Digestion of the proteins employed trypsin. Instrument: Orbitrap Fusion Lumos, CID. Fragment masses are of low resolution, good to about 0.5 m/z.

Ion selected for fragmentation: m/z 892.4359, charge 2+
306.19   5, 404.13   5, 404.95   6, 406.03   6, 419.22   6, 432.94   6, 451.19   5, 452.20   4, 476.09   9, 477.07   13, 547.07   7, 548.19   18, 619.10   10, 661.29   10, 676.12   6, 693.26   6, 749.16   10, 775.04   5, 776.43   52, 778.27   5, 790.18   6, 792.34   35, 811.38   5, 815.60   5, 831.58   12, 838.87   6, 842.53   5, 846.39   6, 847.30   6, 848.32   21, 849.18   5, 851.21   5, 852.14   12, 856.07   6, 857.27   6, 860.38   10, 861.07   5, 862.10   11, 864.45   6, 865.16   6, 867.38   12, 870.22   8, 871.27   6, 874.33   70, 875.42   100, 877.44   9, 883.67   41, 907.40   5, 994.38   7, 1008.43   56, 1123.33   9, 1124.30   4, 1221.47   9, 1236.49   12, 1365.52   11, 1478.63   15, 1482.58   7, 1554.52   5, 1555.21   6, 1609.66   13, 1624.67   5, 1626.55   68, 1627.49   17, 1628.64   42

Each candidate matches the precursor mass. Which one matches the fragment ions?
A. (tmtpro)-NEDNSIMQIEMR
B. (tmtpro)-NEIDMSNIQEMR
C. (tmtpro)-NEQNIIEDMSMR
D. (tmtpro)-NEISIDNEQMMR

B - (tmtpro)-NEIDMSNIQEMR. The b and y ions that match come to 11 for A, 18 for B, 11 for C and 12 for D.

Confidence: very high
Interpreted peaks:
306.19	y2
676.12	y5
790.18	y6
877.44	y7
1008.43	y8
1123.33	y9
1236.49	y10
619.10	y10^2+
1365.52	y11
419.22	b1
548.19	b2
661.29	b3
776.43	b4
907.40	b5
994.38	b6
1221.47	b8
1478.63	b10
1609.66	b11
860.38	y7-17
883.67	parent-18^2+
1124.30	y9 M+1